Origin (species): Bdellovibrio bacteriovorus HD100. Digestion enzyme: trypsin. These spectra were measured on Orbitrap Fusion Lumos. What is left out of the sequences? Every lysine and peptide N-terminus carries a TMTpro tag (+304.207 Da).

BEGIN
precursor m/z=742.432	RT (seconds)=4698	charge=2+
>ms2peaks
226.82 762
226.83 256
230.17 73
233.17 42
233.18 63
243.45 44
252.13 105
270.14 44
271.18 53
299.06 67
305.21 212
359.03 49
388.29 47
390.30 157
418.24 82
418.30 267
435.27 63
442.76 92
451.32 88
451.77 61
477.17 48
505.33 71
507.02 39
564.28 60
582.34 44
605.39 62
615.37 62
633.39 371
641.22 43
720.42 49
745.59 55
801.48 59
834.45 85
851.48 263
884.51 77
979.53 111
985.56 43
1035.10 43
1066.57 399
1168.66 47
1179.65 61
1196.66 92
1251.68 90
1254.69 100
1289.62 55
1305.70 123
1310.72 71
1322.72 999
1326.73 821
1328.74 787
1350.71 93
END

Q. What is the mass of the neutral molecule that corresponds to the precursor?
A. The calculation (m/z − 1.00728) × 2 returns 1482.849 Da.

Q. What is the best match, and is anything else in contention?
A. ISQPATFFIR - near certain

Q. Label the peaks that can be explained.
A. y_9 at 1066.57, b_3 at 633.39, b_1 at 418.30, y_7 at 851.48, whole tag at 305.21, a_1 at 390.30, y_8 at 979.53, internal-PAT-H2O at 252.13, b_8 at 1196.66, y_7-NH3 at 834.45, y_3-NH3 at 418.24, b_6-H2O at 884.51, b_2 at 505.33, y_3 at 435.27, a_3 at 605.39, b_3-H2O at 615.37, internal-PATFF at 564.28, b_5 at 801.48, y_2-NH3 at 271.18, a_8 at 1168.66, y_4 at 582.34, internal-PAT at 270.14

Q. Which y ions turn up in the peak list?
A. y3, y4, y7, y8 and y9.

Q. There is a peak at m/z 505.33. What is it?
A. Identity of m/z 505.33: b_2 - the first 2 residues (IS), charge 1+.

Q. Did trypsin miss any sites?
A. None present.